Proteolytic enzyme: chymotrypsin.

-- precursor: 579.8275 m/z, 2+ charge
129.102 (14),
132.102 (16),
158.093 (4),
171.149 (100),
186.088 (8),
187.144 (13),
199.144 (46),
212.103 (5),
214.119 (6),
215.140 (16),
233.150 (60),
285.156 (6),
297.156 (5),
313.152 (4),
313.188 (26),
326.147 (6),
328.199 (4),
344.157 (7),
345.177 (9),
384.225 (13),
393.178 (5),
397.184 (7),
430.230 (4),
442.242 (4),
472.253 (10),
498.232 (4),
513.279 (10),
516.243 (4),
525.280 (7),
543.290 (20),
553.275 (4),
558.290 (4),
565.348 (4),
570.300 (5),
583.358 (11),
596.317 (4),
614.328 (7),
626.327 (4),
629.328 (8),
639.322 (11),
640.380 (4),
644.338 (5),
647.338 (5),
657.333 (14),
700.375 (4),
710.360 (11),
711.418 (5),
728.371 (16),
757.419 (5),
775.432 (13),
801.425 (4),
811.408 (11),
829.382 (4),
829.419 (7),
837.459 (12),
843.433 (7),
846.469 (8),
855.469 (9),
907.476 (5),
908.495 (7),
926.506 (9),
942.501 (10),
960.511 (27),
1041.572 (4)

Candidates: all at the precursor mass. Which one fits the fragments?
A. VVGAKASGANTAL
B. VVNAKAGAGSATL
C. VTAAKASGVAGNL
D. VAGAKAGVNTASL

Choice B, VVNAKAGAGSATL.

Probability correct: 99%
Fragment matches: y1 (132.102); y2 (233.150); y8 (647.338); y9 (775.432); y10 (846.469); y11 (960.511); b2 (199.144); b3 (313.188); b4 (384.225); b6 (583.358); b7 (640.380); b8 (711.418); b10 (855.469); b11 (926.506); y2-H2O (215.140); y5-H2O (430.230); y7-H2O (558.290); y8-H2O (629.328); y9-H2O (757.419); y11-H2O (942.501); y12-H2O (1041.572); b6-H2O (565.348); b10-H2O (837.459); b11-H2O (908.495); a2 (171.149); int. NA-CO (158.093); int. NA (186.088); int. VN (214.119); int. VNA (285.156); int. AKAG (328.199)